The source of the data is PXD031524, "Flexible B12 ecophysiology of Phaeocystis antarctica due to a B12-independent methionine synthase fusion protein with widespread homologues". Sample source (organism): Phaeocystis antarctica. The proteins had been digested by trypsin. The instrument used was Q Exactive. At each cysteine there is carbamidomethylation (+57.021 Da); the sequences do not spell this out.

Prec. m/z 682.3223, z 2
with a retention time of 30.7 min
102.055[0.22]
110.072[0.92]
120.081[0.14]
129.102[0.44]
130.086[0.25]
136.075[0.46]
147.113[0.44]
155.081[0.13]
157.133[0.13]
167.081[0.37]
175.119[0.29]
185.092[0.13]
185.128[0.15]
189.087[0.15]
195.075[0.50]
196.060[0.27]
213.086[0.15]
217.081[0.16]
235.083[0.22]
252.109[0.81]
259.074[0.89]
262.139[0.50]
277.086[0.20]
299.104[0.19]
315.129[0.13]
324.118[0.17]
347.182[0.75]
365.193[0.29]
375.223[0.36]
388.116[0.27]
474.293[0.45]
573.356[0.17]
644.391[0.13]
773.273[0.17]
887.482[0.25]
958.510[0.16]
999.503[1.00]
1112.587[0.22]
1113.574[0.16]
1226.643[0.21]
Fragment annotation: {"147.113": "y1", "262.139": "y2", "375.223": "y3", "474.293": "y4", "573.356": "y5", "644.391": "y6", "887.482": "y8", "958.510": "y9", "277.086": "b2", "129.102": "y1-H2O", "130.086": "y1-NH3", "213.086": "b2-CH4SO", "259.074": "b2-H2O", "388.116": "b3-H2O", "773.273": "b7-H2O", "102.055": "a1", "315.129": "int(ADQ)"}
Candidate: EM[Oxidation]EADQAVVLDK
Confidence in the match: 0.99
Close rivals: -
Mods: oxidation on M2 | Explained intensity: 40% | Protein: Helicase ATP-binding domain-containing protein (PANT1444_LOCUS15778, A0A7S0F0X3) | Protein positions: 540-551 | Protein's organism: Phaeocystis antarctica | Precursor neutral mass: 1362.630 Da | Residues the ladder does not order: E1-M2, D5-Q6